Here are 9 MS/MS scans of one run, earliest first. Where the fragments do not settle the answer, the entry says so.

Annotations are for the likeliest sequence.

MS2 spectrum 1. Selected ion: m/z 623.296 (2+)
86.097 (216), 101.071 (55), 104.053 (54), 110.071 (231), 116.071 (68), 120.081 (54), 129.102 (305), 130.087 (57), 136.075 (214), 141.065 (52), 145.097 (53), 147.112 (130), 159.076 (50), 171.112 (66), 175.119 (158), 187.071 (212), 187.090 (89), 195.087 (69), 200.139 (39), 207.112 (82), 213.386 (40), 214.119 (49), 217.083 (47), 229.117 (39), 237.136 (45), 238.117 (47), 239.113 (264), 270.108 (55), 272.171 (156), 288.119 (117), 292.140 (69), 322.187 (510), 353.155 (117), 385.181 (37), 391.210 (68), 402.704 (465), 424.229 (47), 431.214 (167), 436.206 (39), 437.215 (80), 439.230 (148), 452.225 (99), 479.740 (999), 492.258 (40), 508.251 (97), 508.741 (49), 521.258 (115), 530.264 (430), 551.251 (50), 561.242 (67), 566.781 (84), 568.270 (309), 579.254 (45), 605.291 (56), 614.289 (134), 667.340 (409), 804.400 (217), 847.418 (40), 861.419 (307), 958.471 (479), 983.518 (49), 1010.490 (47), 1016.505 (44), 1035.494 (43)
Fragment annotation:
y(1)	175.12
y(3)	439.23
y(4)	568.27
y(5)	667.34
y(6)	804.40
y(6) 2+	402.70
y(7)	861.42
y(7) 2+	431.21
y(8)	958.47
y(8) 2+	479.74
y(9) 2+	530.26
b(2)	187.07
b(3)	288.12
b(6)	579.25
y(9)-H2O 2+	521.26
b(3)-H2O	270.11
b(6)-H2O	561.24
a(2)	159.08
parent-H2O 2+	614.29
int(GH)	195.09
int(DT)	217.08
int(VE)	229.12
int(HV)	237.14
int(PGH)	292.14
int(PGHV)	391.21
imm(H)	110.07
imm(Y)	136.08
What it could be:
#1 ADTPGHVEYTR, almost certain

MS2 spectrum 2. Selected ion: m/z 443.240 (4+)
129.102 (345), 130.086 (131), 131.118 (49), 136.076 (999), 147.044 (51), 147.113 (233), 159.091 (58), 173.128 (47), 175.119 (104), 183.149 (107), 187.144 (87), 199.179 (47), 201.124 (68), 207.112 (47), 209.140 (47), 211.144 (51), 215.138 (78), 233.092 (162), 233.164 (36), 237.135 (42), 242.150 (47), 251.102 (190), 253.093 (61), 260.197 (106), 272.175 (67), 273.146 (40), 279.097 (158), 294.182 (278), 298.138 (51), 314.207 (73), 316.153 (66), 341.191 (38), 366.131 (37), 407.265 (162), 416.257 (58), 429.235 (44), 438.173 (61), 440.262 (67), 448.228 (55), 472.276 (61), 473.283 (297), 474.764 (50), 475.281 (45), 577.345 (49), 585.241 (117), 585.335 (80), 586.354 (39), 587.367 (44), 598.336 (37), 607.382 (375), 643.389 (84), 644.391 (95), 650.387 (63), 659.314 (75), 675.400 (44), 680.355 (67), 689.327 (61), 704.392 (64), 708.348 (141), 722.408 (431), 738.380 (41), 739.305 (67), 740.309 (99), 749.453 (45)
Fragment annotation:
y(1)	147.11
y(2)	260.20
y(4)	472.28
y(6)	738.38
y(8) 2+	474.76
b(4)	448.23
b(5) 2+	273.15
b(6)	708.35
y(1)-H2O	129.10
y(1)-NH3	130.09
a(6)	680.36
int(PIEHPD)	689.33
imm(Y)	136.08
What it could be:
#1 GRFSPYLPIEHPDIK isolated at M+1, almost certain

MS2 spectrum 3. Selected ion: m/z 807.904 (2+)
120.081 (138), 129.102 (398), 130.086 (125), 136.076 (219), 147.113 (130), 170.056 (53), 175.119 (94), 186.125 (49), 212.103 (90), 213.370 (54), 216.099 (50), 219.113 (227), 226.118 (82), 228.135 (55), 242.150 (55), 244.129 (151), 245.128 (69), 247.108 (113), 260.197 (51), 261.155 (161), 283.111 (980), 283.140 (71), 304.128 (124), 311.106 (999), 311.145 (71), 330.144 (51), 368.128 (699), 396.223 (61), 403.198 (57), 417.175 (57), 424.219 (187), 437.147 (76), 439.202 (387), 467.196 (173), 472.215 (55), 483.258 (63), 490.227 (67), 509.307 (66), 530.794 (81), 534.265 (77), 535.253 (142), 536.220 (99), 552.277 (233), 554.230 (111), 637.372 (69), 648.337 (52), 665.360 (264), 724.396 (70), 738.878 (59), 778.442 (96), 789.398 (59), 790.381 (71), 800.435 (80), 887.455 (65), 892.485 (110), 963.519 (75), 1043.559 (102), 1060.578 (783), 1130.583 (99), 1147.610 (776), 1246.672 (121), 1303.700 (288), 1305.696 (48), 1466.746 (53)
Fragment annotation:
y(1)	147.11
y(2)	261.16
y(3)	424.22
y(4)	552.28
y(5)	665.36
y(6)	778.44
y(7)	892.49
y(8)	963.52
y(9)	1060.58
y(9) 2+	530.79
y(10)	1147.61
y(11)	1246.67
y(12)	1303.70
b(2)	311.11
b(3)	368.13
b(4)	467.20
b(5)	554.23
y(1)-H2O	129.10
y(1)-NH3	130.09
y(2)-NH3	244.13
y(4)-H2O	534.27
y(4)-NH3	535.25
y(5)-NH3	648.34
y(9)-NH3	1043.56
y(10)-NH3	1130.58
b(2)-CH4SO	247.11
b(3)-CH4SO	304.13
b(4)-CH4SO	403.20
b(5)-CH4SO	490.23
b(5)-H2O	536.22
a(2)	283.11
a(4)	439.20
int(NI)	228.14
int(LQ)	242.15
int(PAN)	283.14
int(PANI)	396.22
int(PANIL)	509.31
imm(Y)	136.08
What it could be:
#1 M[+15.9949]YGVSPANILQYNK isolated at M+1, almost certain

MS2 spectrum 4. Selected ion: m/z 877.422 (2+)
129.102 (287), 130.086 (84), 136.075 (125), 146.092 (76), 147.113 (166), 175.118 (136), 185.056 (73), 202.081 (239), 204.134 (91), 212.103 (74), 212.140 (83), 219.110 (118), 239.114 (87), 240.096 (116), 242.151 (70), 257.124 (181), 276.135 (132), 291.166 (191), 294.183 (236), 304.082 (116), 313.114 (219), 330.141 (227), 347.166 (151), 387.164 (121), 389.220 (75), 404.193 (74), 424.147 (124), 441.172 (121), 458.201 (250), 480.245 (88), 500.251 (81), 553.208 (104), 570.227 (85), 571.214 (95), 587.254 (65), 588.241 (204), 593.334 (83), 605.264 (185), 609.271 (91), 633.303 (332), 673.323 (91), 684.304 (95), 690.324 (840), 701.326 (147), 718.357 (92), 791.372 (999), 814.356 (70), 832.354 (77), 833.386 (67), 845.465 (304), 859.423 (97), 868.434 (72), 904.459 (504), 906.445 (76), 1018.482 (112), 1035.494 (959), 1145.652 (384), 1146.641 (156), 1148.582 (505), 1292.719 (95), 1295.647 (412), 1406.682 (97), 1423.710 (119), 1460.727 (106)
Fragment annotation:
y(1)	147.11
y(2)	204.13
y(3)	291.17
y(6)	633.30
y(7)	690.32
y(8)	791.37
y(9)	904.46
y(10)	1035.49
y(11)	1148.58
y(12)	1295.65
y(13)	1423.71
b(2)	202.08
b(3)	330.14
b(4)	458.20
b(5)	605.26
b(6)	718.36
y(1)-H2O	129.10
y(1)-NH3	130.09
y(4)-H2O	404.19
y(10)-NH3	1018.48
y(13)-NH3	1406.68
b(2)-NH3	185.06
b(3)-NH3	313.11
b(4)-NH3	441.17
b(5)-H2O	587.25
b(5)-NH3	588.24
b(6)-NH3	701.33
int(PN)	212.10
int(QQ)	257.12
int(QF)	276.14
int(QFI)	389.22
What it could be:
#1 SNQQFIMITGPNMSGK isolated at M+1, almost certain

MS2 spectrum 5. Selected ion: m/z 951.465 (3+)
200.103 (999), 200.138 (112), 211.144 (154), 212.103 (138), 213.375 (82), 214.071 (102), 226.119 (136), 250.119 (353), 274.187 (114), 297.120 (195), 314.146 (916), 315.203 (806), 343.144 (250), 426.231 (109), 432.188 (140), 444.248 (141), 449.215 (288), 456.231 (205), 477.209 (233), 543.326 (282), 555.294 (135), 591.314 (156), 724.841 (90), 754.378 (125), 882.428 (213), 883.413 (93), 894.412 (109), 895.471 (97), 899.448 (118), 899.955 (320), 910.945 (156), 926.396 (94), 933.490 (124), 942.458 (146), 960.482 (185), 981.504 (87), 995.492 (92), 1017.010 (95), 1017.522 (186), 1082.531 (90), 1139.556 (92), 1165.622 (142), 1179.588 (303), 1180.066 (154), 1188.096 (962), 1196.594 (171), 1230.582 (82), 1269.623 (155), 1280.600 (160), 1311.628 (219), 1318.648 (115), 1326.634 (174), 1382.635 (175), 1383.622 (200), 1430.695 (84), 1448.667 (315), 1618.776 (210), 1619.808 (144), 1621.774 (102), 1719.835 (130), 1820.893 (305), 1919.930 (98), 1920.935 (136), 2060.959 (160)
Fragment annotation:
y(3)	315.20
y(4)	444.25
y(5)	591.31
y(6)	754.38
y(7)	882.43
y(8)	981.50
y(9) 2+	555.29
y(10)	1196.59
y(11)	1311.63
y(12)	1448.67
y(12) 2+	724.84
y(14)	1618.78
y(15)	1719.84
y(16)	1820.89
y(16) 2+	910.95
y(17)	1919.93
y(17) 2+	960.48
y(18) 2+	1017.01
y(19) 2+	1082.53
y(20) 2+	1139.56
y(21) 2+	1188.10
y(22) 2+	1269.62
y(23) 2+	1326.63
b(2)	200.10
b(3)	314.15
b(4)	477.21
y(2)-H2O	200.14
y(4)-H2O	426.23
y(10)-NH3	1179.59
y(12)-H2O	1430.70
b(3)-NH3	297.12
a(4)	449.22
int(PN)	212.10
int(PNM)	343.14
int(PNML)	456.23
y(17) isotope	1920.94
What it could be:
#1 AQNYPNMLVTTGLHDSQVQYFEPAK isolated at M+1, almost certain

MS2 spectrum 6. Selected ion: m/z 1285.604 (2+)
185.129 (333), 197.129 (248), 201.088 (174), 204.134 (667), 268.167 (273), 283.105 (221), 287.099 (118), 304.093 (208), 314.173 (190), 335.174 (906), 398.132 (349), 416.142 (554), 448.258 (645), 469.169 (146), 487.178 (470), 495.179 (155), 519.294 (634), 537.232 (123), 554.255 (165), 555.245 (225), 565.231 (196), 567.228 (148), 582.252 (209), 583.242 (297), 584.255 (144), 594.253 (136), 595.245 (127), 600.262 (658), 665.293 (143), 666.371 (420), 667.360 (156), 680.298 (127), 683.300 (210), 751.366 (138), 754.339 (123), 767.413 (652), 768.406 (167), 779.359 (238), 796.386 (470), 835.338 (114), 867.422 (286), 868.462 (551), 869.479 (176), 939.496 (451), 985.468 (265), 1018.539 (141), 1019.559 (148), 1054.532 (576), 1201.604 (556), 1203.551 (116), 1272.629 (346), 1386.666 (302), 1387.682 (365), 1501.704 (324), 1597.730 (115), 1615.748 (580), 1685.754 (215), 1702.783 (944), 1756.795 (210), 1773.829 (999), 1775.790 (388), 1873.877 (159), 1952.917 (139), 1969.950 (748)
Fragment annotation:
y(2)	204.13
y(3)	335.17
y(4)	448.26
y(5)	519.29
y(6)	666.37
y(7)	767.41
y(8)	868.46
y(9)	939.50
y(10)	1054.53
y(11)	1201.60
y(12)	1272.63
y(13)	1386.67
y(14)	1501.70
y(14) 2+	751.37
y(15)	1615.75
y(16)	1702.78
y(17)	1773.83
y(19)	1969.95
y(19) 2+	985.47
b(2)	185.13
b(3)	314.17
b(6)	600.26
b(8)	796.39
b(9)	867.42
y(15)-H2O	1597.73
y(16)-NH3	1685.75
y(17)-NH3	1756.80
y(19)-NH3	1952.92
b(6)-H2O	582.25
b(6)-NH3	583.24
b(7)-NH3	680.30
b(8)-NH3	779.36
int(PV)	197.13
int(AE)	201.09
int(PVA)	268.17
int(GND)	287.10
int(EGND)	416.14
What it could be:
#1 IAEGNDPVASNN[+0.9840]NAFDATTFALMGK isolated at M+1, more likely than not
#2 IAEGNDPVASNNN[+0.9840]AFDATTFALMGK isolated at M+1, less likely

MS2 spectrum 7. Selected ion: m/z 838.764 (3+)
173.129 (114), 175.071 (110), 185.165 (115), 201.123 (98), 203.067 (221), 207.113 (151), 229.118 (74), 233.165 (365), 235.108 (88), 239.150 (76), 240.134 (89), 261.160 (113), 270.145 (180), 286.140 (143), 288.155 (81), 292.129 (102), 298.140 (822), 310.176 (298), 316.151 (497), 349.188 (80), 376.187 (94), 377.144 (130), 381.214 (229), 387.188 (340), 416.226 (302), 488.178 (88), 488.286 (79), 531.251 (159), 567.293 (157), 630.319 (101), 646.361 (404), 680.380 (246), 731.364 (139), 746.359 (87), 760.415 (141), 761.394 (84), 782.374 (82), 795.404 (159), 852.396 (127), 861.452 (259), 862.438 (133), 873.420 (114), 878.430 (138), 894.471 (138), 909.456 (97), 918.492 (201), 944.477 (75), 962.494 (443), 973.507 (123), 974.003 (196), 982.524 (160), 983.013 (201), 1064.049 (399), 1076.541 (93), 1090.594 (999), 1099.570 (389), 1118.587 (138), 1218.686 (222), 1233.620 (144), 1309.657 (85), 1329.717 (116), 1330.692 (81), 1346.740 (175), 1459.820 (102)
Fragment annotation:
y(2)	310.18
y(3)	381.21
y(4)	567.29
y(5)	680.38
y(6)	795.40
y(7)	894.47
y(9)	1090.59
y(10)	1218.69
y(11)	1346.74
y(12)	1459.82
y(15) 2+	918.49
y(16) 2+	982.52
y(17) 2+	1064.05
y(18) 2+	1099.57
b(2)	203.07
b(3)	316.15
b(4)	387.19
b(17) 2+	974.00
y(11)-NH3	1329.72
y(16)-H2O 2+	973.51
b(3)-H2O	298.14
a(2)	175.07
a(3)	288.16
int(SI-CO)	173.13
int(SI)	201.12
int(AY-CO)	207.11
int(DL)	229.12
int(FL-CO)	233.17
int(AY)	235.11
int(FL)	261.16
int(YQ)	292.13
int(DFL)	376.19
int(NDF)	377.14
What it could be:
#1 DSIAYQNDFLQKPVVDLWAYK isolated at M+1, almost certain

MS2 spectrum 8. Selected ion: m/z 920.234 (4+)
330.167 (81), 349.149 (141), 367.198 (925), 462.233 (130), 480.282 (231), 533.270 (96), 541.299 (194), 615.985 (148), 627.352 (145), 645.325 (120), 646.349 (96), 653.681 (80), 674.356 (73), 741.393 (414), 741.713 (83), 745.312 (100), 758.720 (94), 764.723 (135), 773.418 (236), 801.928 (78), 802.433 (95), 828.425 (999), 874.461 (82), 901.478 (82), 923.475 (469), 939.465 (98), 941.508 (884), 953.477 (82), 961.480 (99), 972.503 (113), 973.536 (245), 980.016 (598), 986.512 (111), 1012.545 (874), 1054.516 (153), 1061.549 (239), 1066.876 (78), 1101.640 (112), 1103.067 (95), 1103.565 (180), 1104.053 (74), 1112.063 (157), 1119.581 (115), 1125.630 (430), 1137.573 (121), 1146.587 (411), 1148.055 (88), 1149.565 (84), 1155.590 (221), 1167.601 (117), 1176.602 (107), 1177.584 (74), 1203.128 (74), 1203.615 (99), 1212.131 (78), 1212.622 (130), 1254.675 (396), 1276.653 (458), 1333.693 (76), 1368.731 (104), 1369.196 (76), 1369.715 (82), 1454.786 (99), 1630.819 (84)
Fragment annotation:
y(3)	367.20
y(4)	480.28
y(5)	627.35
y(6)	741.39
y(7)	828.43
y(8)	941.51
y(9)	1012.55
y(10)	1125.63
y(11)	1254.68
y(13)	1454.79
b(5)	541.30
b(8)	874.46
b(9)	973.54
b(10)	1101.64
b(14) 2+	801.93
b(16) 2+	923.48
b(16) 3+	615.99
b(17) 2+	980.02
b(17) 3+	653.68
b(18) 2+	1061.55
b(19) 2+	1112.06
b(19) 3+	741.71
b(20) 2+	1155.59
b(21) 2+	1212.13
b(22) 2+	1276.65
b(19)-H2O 2+	1103.07
b(19)-NH3 2+	1103.57
b(20)-H2O 2+	1146.59
b(21)-H2O 2+	1203.13
b(21)-NH3 2+	1203.62
int(SIE)	330.17
int(SNF)	349.15
int(LSNF)	462.23
int(PN[+0.9840]GYLV)	645.33
int(PFEQQD)	745.31
b(14) 2+ isotope	802.43
b(21) 2+ isotope	1212.62
What it could be:
#1 TVKPN[+0.9840]GYLVKPFEQQDLYTSIEIALSNFIYGK isolated at M+1, highly likely

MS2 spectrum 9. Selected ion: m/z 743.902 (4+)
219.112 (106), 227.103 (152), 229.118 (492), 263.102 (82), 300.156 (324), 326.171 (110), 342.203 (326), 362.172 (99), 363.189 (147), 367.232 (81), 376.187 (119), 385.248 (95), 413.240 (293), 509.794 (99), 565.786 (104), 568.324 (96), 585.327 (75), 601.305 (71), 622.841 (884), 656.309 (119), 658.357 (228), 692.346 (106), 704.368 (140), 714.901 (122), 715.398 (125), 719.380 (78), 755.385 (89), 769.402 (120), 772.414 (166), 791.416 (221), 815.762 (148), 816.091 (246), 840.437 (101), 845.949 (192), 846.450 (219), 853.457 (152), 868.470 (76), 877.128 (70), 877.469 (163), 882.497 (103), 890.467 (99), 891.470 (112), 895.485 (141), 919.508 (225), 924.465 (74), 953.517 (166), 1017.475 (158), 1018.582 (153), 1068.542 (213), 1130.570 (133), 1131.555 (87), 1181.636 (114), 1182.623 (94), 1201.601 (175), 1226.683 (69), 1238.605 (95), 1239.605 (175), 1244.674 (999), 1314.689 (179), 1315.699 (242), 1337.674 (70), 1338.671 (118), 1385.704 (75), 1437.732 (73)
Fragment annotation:
y(3)	363.19
y(6)	692.35
y(7)	791.42
y(8)	919.51
y(9)	1018.58
y(9) 2+	509.79
y(11)	1244.67
y(11) 2+	622.84
y(12)	1315.70
y(12) 2+	658.36
y(13) 2+	714.90
y(14) 2+	772.41
y(15) 2+	845.95
y(16) 2+	895.49
y(22) 3+	815.76
y(23) 3+	853.46
y(24) 3+	877.13
b(2)	229.12
b(3)	342.20
b(4)	413.24
b(10)	1068.54
b(11)	1181.64
a(4)	385.25
int(PE)	227.10
int(FD)	263.10
int(DLA)	300.16
int(PEV)	326.17
int(VFD)	362.17
int(FDL)	376.19
y(13) 2+ isotope	715.40
y(22) 3+ isotope	816.09
y(15) 2+ isotope	846.45
y(24) 3+ isotope	877.47
What it could be:
#1 LDLALGFSHNIVFDLAPEVKVETVSEK isolated at M+2, almost certain

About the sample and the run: The sample was obtained from Maribacter sp. MAR_2009_72. The sample: strain: MAR_2009_72 (DSM 29384); material: cells; medium: HaHa_100V with 0.3 g/L casamino acids; treatment: galactose; dose: 2 g/L; time: harvest at OD600 0.25. Digestion of the proteins employed trypsin. The instrument in this experiment was Q Exactive HF; ions were fragmented by HCD.